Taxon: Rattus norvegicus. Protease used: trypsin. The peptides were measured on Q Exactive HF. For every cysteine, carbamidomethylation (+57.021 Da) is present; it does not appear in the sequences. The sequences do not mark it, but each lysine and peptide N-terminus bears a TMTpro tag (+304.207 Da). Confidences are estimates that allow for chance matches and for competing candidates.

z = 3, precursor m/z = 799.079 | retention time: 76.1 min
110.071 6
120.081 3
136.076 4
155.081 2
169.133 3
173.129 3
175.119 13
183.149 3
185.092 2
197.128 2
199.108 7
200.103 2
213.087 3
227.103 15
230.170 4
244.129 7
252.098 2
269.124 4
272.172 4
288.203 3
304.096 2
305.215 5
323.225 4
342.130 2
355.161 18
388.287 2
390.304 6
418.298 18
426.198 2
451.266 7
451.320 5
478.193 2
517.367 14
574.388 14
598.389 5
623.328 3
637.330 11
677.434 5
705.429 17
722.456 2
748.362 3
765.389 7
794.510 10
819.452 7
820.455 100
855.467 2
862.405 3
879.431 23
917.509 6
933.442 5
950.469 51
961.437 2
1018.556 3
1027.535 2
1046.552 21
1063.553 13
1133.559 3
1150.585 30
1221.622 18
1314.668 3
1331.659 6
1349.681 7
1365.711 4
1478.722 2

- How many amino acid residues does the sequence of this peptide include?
  A total of 19 residues.

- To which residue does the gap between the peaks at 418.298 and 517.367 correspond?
  Observed difference: 99.069. Matching residue: valine (V). Residue mass: 99.068.

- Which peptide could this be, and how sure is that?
  1. LVGMDPEQASIANQGEYIR - near certain, 99%

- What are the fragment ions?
  136.076 (immonium Y), 175.119 (y_1), 185.092 (int. DP-CO), 199.108 (int. PE-CO), 200.103 (int. QA), 213.087 (int. DP), 227.103 (int. PE), 288.203 (y_2), 304.096 (int. GMD), 305.215 (whole tag), 342.130 (int. DPE), 355.161 (int. PEQ), 390.304 (a_1), 418.298 (b_1), 426.198 (int. PEQA), 451.266 (y_3), 478.193 (int. QGEY), 517.367 (b_2), 574.388 (b_3), 637.330 (y_5), 677.434 (a_4), 705.429 (b_4), 748.362 (y_6-NH3), 765.389 (y_6), 820.455 (b_5), 862.405 (y_7-NH3), 879.431 (y_7), 917.509 (b_6), 933.442 (y_8-NH3), 950.469 (y_8), 1018.556 (a_7), 1046.552 (b_7), 1063.553 (y_9), 1133.559 (y_10-NH3), 1150.585 (y_10), 1221.622 (y_11), 1314.668 (b_10-H2O), 1331.659 (y_12-H2O), 1349.681 (y_12), 1478.722 (y_13)

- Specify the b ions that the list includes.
  b1, b2, b3, b4, b5, b6 and b7.

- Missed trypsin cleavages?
  Count: 0.

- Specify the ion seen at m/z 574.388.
  The peak at m/z 574.388 comes from b_3, that is, the first 3 residues (LVG), charge 1+.